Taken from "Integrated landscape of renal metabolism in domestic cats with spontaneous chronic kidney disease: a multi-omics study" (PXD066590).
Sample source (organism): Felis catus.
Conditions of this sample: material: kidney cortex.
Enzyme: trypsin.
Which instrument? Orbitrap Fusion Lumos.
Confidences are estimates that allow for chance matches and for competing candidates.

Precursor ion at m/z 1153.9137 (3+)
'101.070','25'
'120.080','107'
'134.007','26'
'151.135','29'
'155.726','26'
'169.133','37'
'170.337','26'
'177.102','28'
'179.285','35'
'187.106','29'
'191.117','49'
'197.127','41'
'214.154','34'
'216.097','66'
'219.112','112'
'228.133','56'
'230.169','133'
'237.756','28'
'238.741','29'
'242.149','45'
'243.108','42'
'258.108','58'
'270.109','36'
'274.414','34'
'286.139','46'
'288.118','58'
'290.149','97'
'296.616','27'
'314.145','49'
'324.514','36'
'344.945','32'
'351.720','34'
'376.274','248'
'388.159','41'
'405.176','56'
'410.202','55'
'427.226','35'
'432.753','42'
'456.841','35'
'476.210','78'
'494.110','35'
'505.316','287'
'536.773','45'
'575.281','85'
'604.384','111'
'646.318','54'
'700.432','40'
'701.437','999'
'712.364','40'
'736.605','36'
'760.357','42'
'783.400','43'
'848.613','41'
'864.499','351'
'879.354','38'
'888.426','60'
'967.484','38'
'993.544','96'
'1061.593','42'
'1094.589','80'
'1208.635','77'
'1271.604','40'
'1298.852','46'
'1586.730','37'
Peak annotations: 376.274 (y1 +K(tmt)), 505.316 (y2 +E), 604.384 (y3 +V), 701.437 (y4 +P), 864.499 (y5 +Y), 432.753 (y5^2), 993.544 (y6 +E), 1094.589 (y7 +T), 1208.635 (y8 +N), 219.112 (b2 +AF), 290.149 (b3 +A), 476.210 (b5 +AD), 575.281 (b6 +V), 646.318 (b7 +A), 760.357 (b8 +N), 888.426 (b9 +Q), 191.117 (a2), 169.133 (int PV-CO), 197.127 (int PV), 214.154 (int QL-CO), 216.097 (int NT), 228.133 (int VQ), 242.149 (int QL), 243.108 (int NQ), 258.108 (int AAD), 270.109 (int ATD-H2O), 286.139 (int ADV), 288.118 (int ATD), 314.145 (int ANQ), 405.176 (int FAAD), 427.226 (int ANQL), 101.070 (imm(Q)), 120.080 (imm(F)), 230.169 (intact tag)
Best candidate: AFAADVANQLATDAVQIFGGSGFNTEYPVEK(tmt) (confidence 98%)
Mods: a TMT 6/10/11-plex tag on K31; Elemental formula: C153[13C]4H236N37[15N]O50; Calculated monoisotopic mass: 3458.7197 Da; Precursor error: -0.1 ppm; Intensity explained: 78%; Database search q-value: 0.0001; Observed mass: 3458.719 Da; Stretches of unproven order: A1-F2, A4-D5, L10-F23